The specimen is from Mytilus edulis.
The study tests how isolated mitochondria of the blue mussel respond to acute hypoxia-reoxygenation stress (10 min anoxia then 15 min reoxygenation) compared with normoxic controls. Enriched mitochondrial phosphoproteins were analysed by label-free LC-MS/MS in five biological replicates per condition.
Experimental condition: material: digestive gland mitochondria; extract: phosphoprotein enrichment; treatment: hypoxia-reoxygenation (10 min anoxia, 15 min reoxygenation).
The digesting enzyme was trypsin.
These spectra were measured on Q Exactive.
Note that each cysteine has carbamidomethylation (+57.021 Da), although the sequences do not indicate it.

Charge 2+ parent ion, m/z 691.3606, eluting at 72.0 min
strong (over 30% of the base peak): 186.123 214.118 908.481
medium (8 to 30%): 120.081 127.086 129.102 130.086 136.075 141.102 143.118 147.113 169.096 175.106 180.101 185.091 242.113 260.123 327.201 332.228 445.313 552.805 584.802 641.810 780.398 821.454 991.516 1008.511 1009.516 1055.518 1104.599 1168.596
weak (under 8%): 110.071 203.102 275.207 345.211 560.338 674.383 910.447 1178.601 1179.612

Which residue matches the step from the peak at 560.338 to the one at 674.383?
The match is asparagine (N): gap 114.045, residue mass 114.043.

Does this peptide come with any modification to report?
Yes, this peptide has oxidation on M4.

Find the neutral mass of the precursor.
Result 1380.707 Da; calc: (m/z − 1.00728) × 2.

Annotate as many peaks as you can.
- 120.081: imm(F)
- 129.102: y1-H2O
- 130.086: y1-NH3
- 147.113: y1
- 186.123: a2
- 214.118: b2
- 275.207: y2
- 327.201: b3
- 332.228: y3
- 445.313: y4
- 552.805: y10-CH4SO(2+)
- 560.338: y5
- 584.802: y10(2+)
- 674.383: y6
- 821.454: y7
- 908.481: y8
- 991.516: y9-CH4SO
- 1055.518: y9
- 1104.599: y10-CH4SO
- 1168.596: y10

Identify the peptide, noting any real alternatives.
NVLM[+15.9949]SFNDIGKK
Reliability: almost certain

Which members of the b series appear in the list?
b2 and b3.

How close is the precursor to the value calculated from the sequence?
Theoretical m/z 691.3608; mass error -0.4 ppm.